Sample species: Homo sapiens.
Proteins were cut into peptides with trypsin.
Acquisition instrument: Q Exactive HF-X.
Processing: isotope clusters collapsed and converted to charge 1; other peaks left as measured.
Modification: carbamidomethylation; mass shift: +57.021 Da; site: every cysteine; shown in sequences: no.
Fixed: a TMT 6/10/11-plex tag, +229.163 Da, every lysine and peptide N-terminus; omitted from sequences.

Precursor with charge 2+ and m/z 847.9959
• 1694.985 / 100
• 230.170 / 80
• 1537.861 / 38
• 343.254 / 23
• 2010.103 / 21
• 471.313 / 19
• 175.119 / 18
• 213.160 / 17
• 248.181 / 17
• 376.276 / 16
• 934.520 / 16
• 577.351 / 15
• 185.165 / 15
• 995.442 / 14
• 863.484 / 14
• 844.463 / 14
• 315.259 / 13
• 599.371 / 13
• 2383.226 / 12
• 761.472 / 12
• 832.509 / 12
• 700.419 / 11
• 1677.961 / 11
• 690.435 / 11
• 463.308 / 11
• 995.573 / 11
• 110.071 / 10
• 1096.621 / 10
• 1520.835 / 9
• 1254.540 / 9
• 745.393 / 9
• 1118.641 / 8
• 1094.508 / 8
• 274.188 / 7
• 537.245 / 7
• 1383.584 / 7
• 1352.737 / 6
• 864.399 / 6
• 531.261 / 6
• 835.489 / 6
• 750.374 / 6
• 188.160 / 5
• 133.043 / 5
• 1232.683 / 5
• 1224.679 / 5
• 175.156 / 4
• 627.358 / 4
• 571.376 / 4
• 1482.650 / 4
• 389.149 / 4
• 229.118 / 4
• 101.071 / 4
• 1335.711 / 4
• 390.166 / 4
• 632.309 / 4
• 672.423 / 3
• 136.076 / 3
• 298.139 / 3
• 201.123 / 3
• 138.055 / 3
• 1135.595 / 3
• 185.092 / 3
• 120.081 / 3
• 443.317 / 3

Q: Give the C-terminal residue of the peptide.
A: Lysine, i.e. K.

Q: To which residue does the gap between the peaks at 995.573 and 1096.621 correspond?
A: A residue mass of 101.048, that of threonine (T), matches the observed gap of 101.048.

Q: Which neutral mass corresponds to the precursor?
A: Mass (neutral) 1693.977 Da, computed as (m/z − 1.00728) × 2.

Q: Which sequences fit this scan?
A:
1) LQQTYAALNSK (0.99)

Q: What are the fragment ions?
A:
ion	m/z
Imm-Q	101.071
Imm-Y	136.076
intact tag	230.170
a1+	315.259
b1+	343.254
y1+	376.276
a2+	443.317
y2+	463.308
b2+	471.313
a3+	571.376
y3+	577.351
b3+	599.371
y4-H2O+	672.423
y4+	690.435
b4+	700.419
y5+	761.472
y6+	832.509
a5+	835.489
b5+	863.484
b6+	934.520
y7+	995.573
y8+	1096.621
b8+	1118.641
y9+	1224.679
b9+	1232.683
y10-NH3+	1335.711
y10+	1352.737
precursor+	1694.985

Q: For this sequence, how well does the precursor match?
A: Against the calculated m/z of 847.9957, the error is +0.2 ppm.

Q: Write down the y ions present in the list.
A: y1, y2, y3, y4, y5, y6, y7, y8, y9 and y10.

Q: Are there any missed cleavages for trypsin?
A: Zero missed sites.

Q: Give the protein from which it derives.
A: Ras GTPase-activating-like protein IQGAP1 (IQGAP1, P46940), residues 1506 to 1516.